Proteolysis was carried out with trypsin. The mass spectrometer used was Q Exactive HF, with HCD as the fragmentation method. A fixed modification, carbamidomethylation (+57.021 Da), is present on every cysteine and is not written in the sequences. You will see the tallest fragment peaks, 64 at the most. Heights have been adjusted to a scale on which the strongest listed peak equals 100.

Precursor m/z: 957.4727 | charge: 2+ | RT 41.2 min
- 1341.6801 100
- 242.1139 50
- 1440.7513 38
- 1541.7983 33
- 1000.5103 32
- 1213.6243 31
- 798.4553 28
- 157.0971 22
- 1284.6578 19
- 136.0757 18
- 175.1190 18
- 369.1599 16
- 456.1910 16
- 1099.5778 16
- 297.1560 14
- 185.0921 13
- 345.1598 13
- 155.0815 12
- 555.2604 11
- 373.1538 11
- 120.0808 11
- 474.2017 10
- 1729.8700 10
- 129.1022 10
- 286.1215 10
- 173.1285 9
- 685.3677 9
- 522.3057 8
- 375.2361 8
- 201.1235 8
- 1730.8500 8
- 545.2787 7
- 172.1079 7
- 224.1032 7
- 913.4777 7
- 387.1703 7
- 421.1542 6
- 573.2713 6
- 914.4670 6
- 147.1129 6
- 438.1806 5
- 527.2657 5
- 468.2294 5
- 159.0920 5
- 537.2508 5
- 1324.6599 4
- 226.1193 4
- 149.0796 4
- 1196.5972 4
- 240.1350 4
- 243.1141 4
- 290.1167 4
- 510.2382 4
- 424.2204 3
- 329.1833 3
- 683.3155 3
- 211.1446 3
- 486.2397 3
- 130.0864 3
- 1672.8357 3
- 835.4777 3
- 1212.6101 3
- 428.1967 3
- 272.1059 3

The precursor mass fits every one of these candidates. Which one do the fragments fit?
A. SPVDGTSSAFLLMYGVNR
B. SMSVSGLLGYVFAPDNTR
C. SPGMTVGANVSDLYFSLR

C
Counting the matched b and y ions gives 3 for A, 1 for B and 20 for C.

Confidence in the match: confident
Peak annotations: {"y1": 175.1190, "y3": 375.2361, "y4": 522.3057, "y5": 685.3677, "y6": 798.4553, "y7": 913.4777, "y8": 1000.5103, "y9": 1099.5778, "y10": 1213.6243, "y11": 1284.6578, "y12": 1341.6801, "y13": 1440.7513, "y14": 1541.7983, "y15": 1672.8357, "y16": 1729.8700, "b2": 185.0921, "b3": 242.1139, "b4": 373.1538, "b5": 474.2017, "b6": 573.2713, "y10-NH3": 1196.5972, "y12-NH3": 1324.6599, "b3-H2O": 224.1032, "b5-H2O": 456.1910, "b6-H2O": 555.2604, "b8-H2O": 683.3155, "a2": 157.0971, "a4": 345.1598, "a6": 545.2787, "int PG": 155.0815, "int TV-CO": 173.1285, "int TV": 201.1235, "int GMT-H2O": 272.1059, "int PGM": 286.1215, "int GMT": 290.1167, "int TVGA": 329.1833, "int PGMT": 387.1703, "int LYF": 424.2204, "int PGMTV": 486.2397, "immonium F": 120.0808, "immonium Y": 136.0757}